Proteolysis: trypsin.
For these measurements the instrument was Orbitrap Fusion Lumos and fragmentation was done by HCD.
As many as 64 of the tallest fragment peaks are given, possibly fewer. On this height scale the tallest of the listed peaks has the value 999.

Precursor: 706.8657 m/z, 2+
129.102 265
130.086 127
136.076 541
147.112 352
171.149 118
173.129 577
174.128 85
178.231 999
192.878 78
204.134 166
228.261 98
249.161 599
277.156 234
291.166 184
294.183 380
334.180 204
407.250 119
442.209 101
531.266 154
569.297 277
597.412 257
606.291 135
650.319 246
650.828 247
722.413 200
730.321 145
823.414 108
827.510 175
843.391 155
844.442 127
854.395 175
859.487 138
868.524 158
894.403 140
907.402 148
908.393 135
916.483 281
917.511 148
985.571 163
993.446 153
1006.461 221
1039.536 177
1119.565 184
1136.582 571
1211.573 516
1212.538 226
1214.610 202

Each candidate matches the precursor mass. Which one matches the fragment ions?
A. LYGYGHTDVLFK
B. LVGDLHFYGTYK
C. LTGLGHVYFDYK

Option A: LYGYGHTDVLFK.

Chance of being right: 99%
Interpreted peaks:
129.102	y1-H2O
130.086	y1-NH3
136.076	Y immonium
147.112	y1
249.161	a2
277.156	b2
294.183	y2
334.180	b3
531.266	y9-H2O^2+
650.319	y11^2+
722.413	y6
859.487	y7
907.402	b8
916.483	y8
1006.461	b9
1119.565	b10
1136.582	y10